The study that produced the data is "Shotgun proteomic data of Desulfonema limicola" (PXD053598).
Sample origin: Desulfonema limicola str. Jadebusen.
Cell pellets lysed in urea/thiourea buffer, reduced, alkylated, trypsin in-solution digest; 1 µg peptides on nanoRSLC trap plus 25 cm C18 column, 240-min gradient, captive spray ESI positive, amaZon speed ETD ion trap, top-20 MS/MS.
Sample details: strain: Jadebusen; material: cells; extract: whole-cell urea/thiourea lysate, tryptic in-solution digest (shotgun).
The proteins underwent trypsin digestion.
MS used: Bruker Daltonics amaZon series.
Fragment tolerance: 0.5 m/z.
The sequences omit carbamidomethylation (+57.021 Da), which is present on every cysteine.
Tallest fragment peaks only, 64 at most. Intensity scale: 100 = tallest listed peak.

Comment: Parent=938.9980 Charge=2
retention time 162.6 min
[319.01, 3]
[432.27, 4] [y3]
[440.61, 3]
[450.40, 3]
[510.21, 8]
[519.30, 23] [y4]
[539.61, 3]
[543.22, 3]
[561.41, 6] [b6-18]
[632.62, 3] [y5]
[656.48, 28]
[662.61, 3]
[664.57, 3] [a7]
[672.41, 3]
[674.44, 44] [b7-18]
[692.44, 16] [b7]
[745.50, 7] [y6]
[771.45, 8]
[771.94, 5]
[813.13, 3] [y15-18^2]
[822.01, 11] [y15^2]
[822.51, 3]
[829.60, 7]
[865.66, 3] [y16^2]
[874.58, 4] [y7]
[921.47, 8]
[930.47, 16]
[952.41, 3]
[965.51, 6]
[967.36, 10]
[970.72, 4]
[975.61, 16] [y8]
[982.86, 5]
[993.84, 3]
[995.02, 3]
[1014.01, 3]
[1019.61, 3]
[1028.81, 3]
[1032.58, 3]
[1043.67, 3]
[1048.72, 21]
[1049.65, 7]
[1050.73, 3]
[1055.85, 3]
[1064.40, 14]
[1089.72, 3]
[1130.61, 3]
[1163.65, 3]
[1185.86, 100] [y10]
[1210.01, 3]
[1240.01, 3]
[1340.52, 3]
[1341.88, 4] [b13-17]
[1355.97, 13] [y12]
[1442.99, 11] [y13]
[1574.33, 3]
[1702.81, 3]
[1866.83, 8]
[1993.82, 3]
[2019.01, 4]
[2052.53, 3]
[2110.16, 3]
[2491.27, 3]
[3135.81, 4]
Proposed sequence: FSTVSGIPITELLSQER, almost certain
Mods: none
Molecular formula: C83H137N21O28
Calculated mass: 1875.9942 Da
Share of listed intensity explained: 52%
Backbone bonds with an ion: 11 of 16
From protein: Malate dehydrogenase (mdh, A0A975B9P4)
Residues whose order the peaks leave open: T3-V4, G6-I7, P8-I9, Q15-R17